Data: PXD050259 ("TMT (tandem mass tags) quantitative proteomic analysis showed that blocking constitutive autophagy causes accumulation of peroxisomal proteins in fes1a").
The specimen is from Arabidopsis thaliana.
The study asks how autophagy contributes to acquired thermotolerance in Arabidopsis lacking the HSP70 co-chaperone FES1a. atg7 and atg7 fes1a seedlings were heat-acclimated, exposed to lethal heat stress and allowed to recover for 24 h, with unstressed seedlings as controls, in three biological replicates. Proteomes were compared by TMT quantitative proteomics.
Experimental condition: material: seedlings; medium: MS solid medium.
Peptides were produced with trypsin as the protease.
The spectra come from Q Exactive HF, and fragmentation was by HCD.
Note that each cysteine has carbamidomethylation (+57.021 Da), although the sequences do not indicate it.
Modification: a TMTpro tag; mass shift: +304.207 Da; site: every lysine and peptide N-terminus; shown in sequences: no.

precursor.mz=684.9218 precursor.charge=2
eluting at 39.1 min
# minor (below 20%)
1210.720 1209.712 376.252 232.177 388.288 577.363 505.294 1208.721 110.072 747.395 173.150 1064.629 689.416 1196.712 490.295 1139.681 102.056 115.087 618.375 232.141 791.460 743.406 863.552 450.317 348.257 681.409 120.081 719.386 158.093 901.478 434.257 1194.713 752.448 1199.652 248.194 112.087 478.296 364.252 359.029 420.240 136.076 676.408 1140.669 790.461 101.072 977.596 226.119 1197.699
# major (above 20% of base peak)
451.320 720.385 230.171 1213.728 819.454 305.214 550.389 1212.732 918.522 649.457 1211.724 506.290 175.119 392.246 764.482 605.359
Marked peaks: 305.214 = intact tag | 364.252 = a1 | 392.246 = b1 | 451.320 = y1 | 478.296 = a2 | 506.290 = b2 | 550.389 = y2 | 577.363 = a3 | 605.359 = b3 | 649.457 = y3 | 676.408 = p-NH3++ | 720.385 = b4 | 764.482 = y4 | 791.460 = a5 | 819.454 = b5 | 863.552 = y5 | 918.522 = b6 | 977.596 = y6
Potential peptides:
1. SNVDVVK [0.99]
Modifications: only the fixed ones | Elemental formula: C48[13C]14H107N11[15N]4O18 | Monoisotopic mass: 1367.8270 Da | Matched intensity: 49% | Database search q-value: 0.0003 | Observed mass: 1367.829 Da